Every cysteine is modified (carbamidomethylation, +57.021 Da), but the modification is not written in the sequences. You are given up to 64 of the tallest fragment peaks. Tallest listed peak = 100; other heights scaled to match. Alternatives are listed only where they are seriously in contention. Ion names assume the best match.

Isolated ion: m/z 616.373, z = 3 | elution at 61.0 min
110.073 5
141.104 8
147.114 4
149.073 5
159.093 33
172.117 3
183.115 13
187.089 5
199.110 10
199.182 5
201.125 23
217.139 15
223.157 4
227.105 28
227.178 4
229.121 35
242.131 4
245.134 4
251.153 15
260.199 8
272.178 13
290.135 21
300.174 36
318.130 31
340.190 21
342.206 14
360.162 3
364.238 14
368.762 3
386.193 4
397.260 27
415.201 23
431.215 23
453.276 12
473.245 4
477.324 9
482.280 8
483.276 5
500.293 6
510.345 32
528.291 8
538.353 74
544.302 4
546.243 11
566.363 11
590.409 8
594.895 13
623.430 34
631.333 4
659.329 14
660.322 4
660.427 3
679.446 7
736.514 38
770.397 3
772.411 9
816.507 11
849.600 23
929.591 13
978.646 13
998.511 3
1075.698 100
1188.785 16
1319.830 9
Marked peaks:
mz,ion
110.073,imm. H
147.114,y1
159.093,imm. W
199.110,internal PE-CO
199.182,internal IL-CO
201.125,a2
217.139,internal ML-CO
223.157,internal IH-CO
227.105,internal PE
227.178,internal IL
229.121,b2
245.134,internal ML
251.153,internal IH
260.199,y2
272.178,internal LW-CO
290.135,internal WM-CO
300.174,internal LW
318.130,internal WM
340.190,internal LPE
342.206,b3
364.238,internal IIH
368.762,y6^2
397.260,y3
415.201,internal DLW
431.215,internal LWM
453.276,internal LPEI
477.324,internal LIIH
500.293,a4
510.345,y4
528.291,b4
538.353,y9^2
544.302,internal LWML
546.243,internal DLWM
566.363,internal PEILI
594.895,y10^2
623.430,y5
631.333,a5
659.329,b5
679.446,internal PEILII
736.514,y6
772.411,b6
849.600,y7
978.646,y8
998.511,b8
1075.698,y9
1188.785,y10
1319.830,y11
Interpretation: LDLWMLPEILIIHLK
P(correct): 0.99
PTMs: none
Elemental formula: C90H147N19O20S
Organism: Homo sapiens
Observed mass: 1846.097 Da

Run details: The sample was prepared from Homo sapiens. enzyme=trypsin. Fragmentation | HCD.